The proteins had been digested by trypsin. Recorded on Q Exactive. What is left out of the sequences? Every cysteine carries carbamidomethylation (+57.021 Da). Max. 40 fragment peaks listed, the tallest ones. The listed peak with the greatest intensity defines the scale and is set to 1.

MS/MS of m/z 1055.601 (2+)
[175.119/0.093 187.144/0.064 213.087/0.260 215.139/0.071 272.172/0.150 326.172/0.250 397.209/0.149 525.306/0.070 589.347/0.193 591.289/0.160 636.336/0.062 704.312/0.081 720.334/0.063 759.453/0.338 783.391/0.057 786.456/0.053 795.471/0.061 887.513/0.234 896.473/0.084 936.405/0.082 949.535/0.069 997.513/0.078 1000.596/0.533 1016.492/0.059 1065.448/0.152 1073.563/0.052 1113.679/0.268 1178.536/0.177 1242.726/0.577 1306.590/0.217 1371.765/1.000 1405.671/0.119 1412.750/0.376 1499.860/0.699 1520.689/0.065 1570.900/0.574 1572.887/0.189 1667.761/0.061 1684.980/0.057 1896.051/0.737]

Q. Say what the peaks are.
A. {"y12": 1371.765, "y17": 1896.051, "y13": 1499.860, "y11": 1242.726, "y14": 1570.900, "y9": 1000.596, "y7": 759.453, "y10": 1113.679, "int(PD)": 213.087, "int(PDI)": 326.172, "y8": 887.513, "y5": 589.347, "y2": 272.172, "int(PDIA)": 397.209, "y1": 175.119, "b9": 997.513, "b2": 215.139, "int(PDIAK)": 525.306, "a2": 187.144}

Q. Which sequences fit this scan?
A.
1. ITPDIAKEEILQGIGFIPR, probability 99%

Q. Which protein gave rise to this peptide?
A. Serine--tRNA ligase (serS, A0A0B7GRK3, Treponema phagedenis), residues 196 to 214.